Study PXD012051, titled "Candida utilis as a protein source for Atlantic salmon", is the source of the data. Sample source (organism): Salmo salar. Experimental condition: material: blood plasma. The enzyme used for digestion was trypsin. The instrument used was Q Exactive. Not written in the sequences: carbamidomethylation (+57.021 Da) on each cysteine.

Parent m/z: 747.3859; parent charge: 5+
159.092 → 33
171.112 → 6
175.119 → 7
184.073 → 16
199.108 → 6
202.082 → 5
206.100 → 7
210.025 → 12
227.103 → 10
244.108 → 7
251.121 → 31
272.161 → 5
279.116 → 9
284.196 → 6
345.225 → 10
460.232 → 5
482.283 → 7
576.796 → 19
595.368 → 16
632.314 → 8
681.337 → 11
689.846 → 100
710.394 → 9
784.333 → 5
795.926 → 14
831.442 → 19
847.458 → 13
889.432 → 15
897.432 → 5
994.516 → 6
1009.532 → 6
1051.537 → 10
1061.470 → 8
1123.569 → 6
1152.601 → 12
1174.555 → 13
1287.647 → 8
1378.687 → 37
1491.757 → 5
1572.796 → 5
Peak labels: 175.119 [y1], 345.225 [y3], 482.283 [y4], 595.368 [y5], 710.394 [y6], 847.458 [y7], 994.516 [y8], 1051.537 [y9], 1152.601 [y10], 576.796 [y10++], 1378.687 [y12], 689.846 [y12++], 460.232 [y12+++], 795.926 [y14++], 831.442 [y15++], 279.116 [b2], 1061.470 [b9], 1174.555 [b10], 1287.647 [b11], 632.314 [y11-H2O++], 681.337 [y12-NH3++], 251.121 [a2], 171.112 [int GL], 184.073 [int NS-H2O], 199.108 [int PE-CO], 202.082 [int NS], 227.103 [int PE], 244.108 [int GW], 272.161 [int SLA], 284.196 [int LAV], 159.092 [imm. W]
Candidates, best first:
#1 MFAGLSHMWLLNLGWNSLAVLPETGFHDLHGLR (0.99)
Cleavages seen: 16 of 32 | Order not shown by the fragments: M1-F2, A3-W9, N12-L18, V20-L21, P22-E23, G31-L32